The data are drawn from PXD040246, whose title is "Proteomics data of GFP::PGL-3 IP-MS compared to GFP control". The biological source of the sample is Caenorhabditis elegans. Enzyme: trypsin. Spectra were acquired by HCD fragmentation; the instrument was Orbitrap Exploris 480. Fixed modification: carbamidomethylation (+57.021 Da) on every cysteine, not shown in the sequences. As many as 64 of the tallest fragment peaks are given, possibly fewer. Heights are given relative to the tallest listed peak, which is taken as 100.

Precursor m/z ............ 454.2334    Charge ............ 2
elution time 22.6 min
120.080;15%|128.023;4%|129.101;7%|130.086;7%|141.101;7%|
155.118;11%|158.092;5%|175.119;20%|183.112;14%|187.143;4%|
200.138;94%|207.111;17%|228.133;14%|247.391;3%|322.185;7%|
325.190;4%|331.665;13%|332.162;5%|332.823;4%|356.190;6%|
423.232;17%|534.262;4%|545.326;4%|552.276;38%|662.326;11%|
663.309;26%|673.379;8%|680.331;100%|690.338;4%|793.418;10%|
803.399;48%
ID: NLQETFR
Confidence in the match: 99%
Modifications: none; Molecular formula: C39H62N12O13; Theoretical neutral mass: 906.4559 Da; Precursor mass error: -4.1 ppm; Explained intensity: 71%; Bonds covered: 6 of 6; Protein: Probable uridine-cytidine kinase (B0001.4, Q17413); Protein positions: 212-218; Species: Caenorhabditis elegans
Annotation: 120.080 [immonium F], 158.092 [y1-NH3], 175.119 [y1], 200.138 [a2], 228.133 [b2], 322.185 [y2], 331.665 [y5-H2O²⁺], 356.190 [b3], 423.232 [y3], 534.262 [y4-H2O], 552.276 [y4], 662.326 [y5-H2O], 663.309 [y5-NH3], 680.331 [y5], 793.418 [y6]